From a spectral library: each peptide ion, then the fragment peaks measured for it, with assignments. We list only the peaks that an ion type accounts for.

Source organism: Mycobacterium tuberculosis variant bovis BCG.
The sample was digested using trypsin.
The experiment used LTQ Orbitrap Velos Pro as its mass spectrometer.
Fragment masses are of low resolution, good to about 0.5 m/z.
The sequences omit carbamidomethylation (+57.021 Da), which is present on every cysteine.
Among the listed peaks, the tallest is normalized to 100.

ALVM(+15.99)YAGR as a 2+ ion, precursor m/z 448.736
  157.07=16 a2 or y1-H2O
  175.06=11 y1
  185.08=19 b2
  232.08=12 y2
  284.14=15 b3
  303.17=14 y3
  356.66=100 y6 2+
  413.17=20 b4-H2O or y7 2+
  431.14=38 b4
  432.10=8 b4 iso1
  439.73=14 precursor-H2O 2+
  466.22=32 y4
  467.39=6 y4 iso1
  566.29=11 a5
  594.14=9 b5
  613.24=77 y5
  614.32=6 y5 iso1
  665.25=11 b6
  695.32=20 y6-NH3
  696.28=7 y6-NH3 iso1
  712.32=67 y6
  713.39=7 y6 iso1
Estimated probability: 0.99

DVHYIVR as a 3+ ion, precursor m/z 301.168
  136.13=5 imm(Y)
  175.10=3 y1
  187.08=33 a2
  215.05=13 b2
  274.19=44 y2
  344.31=100 y5 2+
  352.25=3 b3
  393.81=14 y6 2+
Estimated probability: 0.99

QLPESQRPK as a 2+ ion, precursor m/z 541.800
  214.11=3 a2
  224.12=1 b2-H2O
  242.08=2 b2
  244.20=1 y2
  421.35=15 y7 2+
  533.25=100 precursor-H2O 2+
  841.46=18 y7
  842.42=7 y7 iso1
Estimated probability: 0.99